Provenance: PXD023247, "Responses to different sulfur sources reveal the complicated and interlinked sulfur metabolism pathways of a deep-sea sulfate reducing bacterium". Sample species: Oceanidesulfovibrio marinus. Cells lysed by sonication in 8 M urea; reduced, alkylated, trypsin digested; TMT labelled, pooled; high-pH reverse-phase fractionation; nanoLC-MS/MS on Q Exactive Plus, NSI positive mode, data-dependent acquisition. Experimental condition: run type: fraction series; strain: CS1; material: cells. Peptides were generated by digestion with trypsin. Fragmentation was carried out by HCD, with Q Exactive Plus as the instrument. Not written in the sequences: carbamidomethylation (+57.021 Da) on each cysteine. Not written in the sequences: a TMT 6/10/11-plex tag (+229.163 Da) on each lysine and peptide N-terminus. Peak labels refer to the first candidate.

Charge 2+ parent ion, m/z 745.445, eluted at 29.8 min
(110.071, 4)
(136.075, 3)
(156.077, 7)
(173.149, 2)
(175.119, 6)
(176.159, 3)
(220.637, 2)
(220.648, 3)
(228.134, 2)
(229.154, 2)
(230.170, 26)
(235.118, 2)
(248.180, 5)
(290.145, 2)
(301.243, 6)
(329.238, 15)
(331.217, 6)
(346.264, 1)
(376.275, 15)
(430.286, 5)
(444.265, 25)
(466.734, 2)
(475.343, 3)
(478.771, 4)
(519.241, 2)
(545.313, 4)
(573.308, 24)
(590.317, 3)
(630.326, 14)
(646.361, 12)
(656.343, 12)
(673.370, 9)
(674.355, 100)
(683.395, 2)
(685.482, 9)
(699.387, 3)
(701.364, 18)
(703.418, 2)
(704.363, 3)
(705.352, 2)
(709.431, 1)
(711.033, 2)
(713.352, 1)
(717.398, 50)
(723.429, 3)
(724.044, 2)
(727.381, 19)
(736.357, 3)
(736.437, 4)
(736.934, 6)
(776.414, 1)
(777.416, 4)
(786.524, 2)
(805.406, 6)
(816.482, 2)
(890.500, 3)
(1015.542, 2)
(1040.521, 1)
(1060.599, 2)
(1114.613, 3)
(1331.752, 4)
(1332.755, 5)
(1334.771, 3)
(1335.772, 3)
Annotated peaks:
230.170  intact tag
331.217  b(1)
376.275  y(1)
430.286  b(2)
475.343  y(2)
590.317  b(3)
685.482  y(4)
704.363  b(4)
736.437  parent-H2O++
736.934  parent-NH3++
777.416  a(5)
786.524  y(5)
805.406  b(5)
1015.542  b(7)
1060.599  y(7)
1114.613  b(8)
Rank 1: TVCNTPLVK [85%]
Modified residues: only the fixed ones | Chemical formula: C60[13C]8H118N14[15N]2O18S | Explained intensity: 20% | Cleavages seen: 7 of 8 | Precursor neutral mass: 1488.875 Da | Residues the ladder does not order: P6-L7